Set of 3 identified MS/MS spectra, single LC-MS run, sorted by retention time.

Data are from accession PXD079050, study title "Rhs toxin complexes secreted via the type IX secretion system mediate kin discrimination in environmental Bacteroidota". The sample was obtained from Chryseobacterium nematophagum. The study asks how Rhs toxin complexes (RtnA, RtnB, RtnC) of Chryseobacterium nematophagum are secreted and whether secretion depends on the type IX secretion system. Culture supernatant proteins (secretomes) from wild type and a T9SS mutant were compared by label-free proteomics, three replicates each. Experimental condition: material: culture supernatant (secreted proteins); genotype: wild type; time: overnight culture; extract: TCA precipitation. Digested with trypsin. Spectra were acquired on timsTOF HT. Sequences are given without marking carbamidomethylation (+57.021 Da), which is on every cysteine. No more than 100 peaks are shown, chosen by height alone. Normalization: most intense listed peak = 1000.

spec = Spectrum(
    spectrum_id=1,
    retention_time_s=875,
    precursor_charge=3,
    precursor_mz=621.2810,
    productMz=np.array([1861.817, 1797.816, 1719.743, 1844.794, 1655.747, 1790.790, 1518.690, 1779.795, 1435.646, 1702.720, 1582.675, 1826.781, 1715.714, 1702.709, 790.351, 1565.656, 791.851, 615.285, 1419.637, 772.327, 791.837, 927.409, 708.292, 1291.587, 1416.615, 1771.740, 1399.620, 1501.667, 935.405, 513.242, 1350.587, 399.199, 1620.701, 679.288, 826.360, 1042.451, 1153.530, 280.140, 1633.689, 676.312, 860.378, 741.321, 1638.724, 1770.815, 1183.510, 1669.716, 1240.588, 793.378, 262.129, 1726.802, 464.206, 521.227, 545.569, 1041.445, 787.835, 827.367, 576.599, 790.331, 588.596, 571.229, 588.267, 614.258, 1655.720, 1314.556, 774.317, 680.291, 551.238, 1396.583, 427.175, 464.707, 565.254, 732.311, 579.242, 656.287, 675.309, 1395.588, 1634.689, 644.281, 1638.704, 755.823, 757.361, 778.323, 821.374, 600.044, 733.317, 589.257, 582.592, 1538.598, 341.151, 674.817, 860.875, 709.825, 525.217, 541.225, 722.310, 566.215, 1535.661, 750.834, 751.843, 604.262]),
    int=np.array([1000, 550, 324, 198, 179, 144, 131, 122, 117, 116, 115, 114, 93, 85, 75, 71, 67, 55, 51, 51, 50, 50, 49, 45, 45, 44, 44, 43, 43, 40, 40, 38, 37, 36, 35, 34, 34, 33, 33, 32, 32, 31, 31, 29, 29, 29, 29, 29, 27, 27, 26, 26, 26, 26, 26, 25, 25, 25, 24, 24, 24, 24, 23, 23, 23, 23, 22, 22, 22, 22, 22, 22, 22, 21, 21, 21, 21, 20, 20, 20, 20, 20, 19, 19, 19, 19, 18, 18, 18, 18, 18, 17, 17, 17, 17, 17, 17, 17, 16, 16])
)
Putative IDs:
1) AAHM(ox)SGHLNHNYNHDK (prob. 99%)
Matched peaks:
m/z 399.199: y3
m/z 513.242: y4
m/z 676.312: y5
m/z 790.351: y6
m/z 927.409: y7
m/z 464.206: y7^2
m/z 1041.445: y8
m/z 521.227: y8^2
m/z 1291.587: y10
m/z 674.817: y11^2
m/z 1435.646: y12
m/z 1582.675: y13
m/z 791.837: y13^2
m/z 1719.743: y14
m/z 860.378: y14^2
m/z 1790.790: y15
m/z 280.140: b3
m/z 427.175: b4
m/z 571.229: b6
m/z 708.292: b7
m/z 821.374: b8
m/z 935.405: b9
m/z 732.311: b13^2
m/z 1715.714: b15
m/z 772.327: y6-H2O
m/z 709.825: y12-NH3^2
m/z 1518.690: y13-CH4SO
m/z 1565.656: y13-NH3
m/z 1655.747: y14-CH4SO
m/z 1702.709: y14-NH3
m/z 262.129: b3-H2O
m/z 1399.620: b13-CH4SO
m/z 680.291: a7
m/z 793.378: a8
m/z 615.285: prec-H2O^3
m/z 1861.817: prec
m/z 464.707: y7^2 13C
m/z 860.875: y14^2 13C
m/z 1042.451: y8 13C

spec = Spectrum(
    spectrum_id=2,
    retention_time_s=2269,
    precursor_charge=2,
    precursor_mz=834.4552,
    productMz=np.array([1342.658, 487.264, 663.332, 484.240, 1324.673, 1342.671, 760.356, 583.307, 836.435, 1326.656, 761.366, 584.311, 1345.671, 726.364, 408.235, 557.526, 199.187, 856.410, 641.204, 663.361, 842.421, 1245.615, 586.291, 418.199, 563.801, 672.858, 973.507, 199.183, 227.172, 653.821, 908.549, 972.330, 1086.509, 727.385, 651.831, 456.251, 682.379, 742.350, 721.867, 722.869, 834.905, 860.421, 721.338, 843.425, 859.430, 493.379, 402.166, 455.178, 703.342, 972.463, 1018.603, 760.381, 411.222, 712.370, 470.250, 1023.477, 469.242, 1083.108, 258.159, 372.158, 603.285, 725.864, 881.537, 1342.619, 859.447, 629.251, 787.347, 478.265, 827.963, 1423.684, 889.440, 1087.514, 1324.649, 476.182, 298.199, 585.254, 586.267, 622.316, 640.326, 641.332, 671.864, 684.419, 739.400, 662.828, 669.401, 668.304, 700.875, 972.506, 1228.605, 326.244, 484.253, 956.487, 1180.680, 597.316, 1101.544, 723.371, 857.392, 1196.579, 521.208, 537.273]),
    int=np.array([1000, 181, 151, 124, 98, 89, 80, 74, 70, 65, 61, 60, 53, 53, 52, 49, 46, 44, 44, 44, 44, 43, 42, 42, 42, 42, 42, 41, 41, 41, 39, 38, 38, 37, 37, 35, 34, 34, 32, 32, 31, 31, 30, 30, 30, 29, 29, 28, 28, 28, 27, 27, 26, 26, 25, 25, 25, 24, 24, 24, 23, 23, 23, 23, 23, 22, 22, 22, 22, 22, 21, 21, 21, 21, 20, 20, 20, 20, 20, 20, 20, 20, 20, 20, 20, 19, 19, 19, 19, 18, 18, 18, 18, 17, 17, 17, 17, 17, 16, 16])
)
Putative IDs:
1) LLVPGSELVGTDPNTR (prob. 99%)
Matched peaks:
m/z 487.264: y4
m/z 703.342: y6
m/z 760.356: y7
m/z 859.430: y8
m/z 972.506: y9
m/z 1101.544: y10
m/z 1245.615: y12
m/z 1342.658: y13
m/z 227.172: b2
m/z 326.244: b3
m/z 908.549: b9
m/z 258.159: y2-H2O
m/z 469.242: y4-H2O
m/z 585.254: y5-NH3
m/z 742.350: y7-H2O
m/z 586.291: y11-NH3^2
m/z 1324.649: y13-H2O
m/z 662.828: y13-H2O^2
m/z 663.332: y13-NH3^2
m/z 712.370: y14-H2O^2
m/z 199.183: a2
m/z 484.240: PGSEL internal
m/z 583.307: PGSELV internal
m/z 761.366: y7 13C

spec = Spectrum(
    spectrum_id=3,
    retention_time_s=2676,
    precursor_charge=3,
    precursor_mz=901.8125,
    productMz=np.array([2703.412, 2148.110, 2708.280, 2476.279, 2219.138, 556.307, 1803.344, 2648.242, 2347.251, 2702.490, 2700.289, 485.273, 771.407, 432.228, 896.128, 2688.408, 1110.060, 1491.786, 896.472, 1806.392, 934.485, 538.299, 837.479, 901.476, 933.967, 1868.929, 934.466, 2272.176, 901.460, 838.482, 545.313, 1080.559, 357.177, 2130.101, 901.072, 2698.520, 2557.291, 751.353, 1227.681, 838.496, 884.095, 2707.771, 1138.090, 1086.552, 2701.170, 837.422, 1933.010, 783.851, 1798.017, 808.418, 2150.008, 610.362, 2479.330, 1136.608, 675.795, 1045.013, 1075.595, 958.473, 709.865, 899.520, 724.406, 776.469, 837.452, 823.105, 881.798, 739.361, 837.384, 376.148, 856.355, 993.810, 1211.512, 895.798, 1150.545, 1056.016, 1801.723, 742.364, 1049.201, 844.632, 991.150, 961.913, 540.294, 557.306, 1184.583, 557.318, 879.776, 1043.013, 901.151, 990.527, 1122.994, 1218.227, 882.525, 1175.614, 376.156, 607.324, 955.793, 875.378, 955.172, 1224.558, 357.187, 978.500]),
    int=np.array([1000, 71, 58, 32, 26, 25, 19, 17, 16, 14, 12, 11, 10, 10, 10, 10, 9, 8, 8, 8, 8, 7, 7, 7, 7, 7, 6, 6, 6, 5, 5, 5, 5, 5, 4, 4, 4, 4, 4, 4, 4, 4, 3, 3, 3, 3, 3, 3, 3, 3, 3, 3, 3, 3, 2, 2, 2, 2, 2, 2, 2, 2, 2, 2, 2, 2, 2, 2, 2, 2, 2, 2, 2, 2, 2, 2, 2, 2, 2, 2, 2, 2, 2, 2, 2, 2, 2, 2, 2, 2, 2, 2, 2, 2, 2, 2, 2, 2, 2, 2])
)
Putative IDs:
1) NIEKAPAIPYDYTSQIKPELPGMK (prob. 90%)
Matched peaks:
m/z 432.228: y4
m/z 545.313: y5
m/z 771.407: y7
m/z 1227.681: y11
m/z 1491.786: y13
m/z 933.967: y16^2
m/z 2148.110: y19
m/z 2219.138: y20
m/z 2347.251: y21
m/z 2476.279: y22
m/z 357.177: b3
m/z 485.273: b4
m/z 556.307: b5
m/z 724.406: b7
m/z 837.479: b8
m/z 1933.010: b17
m/z 2272.176: b20
m/z 1136.608: b20^2
m/z 2557.291: b23
m/z 2130.101: y19-H2O
m/z 538.299: b5-H2O
m/z 540.294: b10-H2O^2
m/z 837.422: b15-H2O^2
m/z 895.798: prec-H2O^3
m/z 896.128: prec-NH3^3
m/z 2703.412: prec
m/z 557.306: b5 13C
m/z 838.482: b8 13C
m/z 934.466: y16^2 13C